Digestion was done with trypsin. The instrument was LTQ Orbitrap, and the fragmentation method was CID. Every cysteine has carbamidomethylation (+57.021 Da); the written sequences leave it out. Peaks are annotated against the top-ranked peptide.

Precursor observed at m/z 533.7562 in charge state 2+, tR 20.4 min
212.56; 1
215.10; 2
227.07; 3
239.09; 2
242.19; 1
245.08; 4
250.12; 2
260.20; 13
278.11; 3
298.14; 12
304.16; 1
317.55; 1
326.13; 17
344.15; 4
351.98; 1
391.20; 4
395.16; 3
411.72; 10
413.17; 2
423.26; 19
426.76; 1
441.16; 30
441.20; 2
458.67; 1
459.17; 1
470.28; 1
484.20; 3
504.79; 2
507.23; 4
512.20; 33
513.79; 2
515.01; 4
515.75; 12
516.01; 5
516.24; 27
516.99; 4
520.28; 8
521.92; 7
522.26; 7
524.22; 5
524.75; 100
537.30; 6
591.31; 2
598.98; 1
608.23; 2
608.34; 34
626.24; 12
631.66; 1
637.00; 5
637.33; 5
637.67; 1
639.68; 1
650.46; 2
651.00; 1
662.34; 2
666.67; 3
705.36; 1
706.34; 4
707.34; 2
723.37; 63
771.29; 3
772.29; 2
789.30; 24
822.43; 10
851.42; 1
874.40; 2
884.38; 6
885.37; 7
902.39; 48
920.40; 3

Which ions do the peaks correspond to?
- int(DV), 215.10
- b2-H2O, 227.07
- y2-H2O, 242.19
- b2, 245.08
- int(NY-CO), 250.12
- y2, 260.20
- int(NY), 278.11
- b3-H2O, 326.13
- b3, 344.15
- int(NYI), 391.20
- y7++, 411.72
- y3, 423.26
- b4-H2O, 441.16
- b4, 459.17
- b5-H2O, 512.20
- y4-NH3, 520.28
- precursor-H2O++, 524.75
- y4, 537.30
- y5-NH3, 591.31
- y5, 608.34
- b6-H2O, 626.24
- y6-H2O, 705.36
- y6-NH3, 706.34
- y6, 723.37
- b7-H2O, 789.30
- y7, 822.43
- b8-H2O, 902.39
- b8, 920.40

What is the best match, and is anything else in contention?
* EDVDANYIK - 99%

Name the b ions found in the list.
b2, b3, b4 and b8.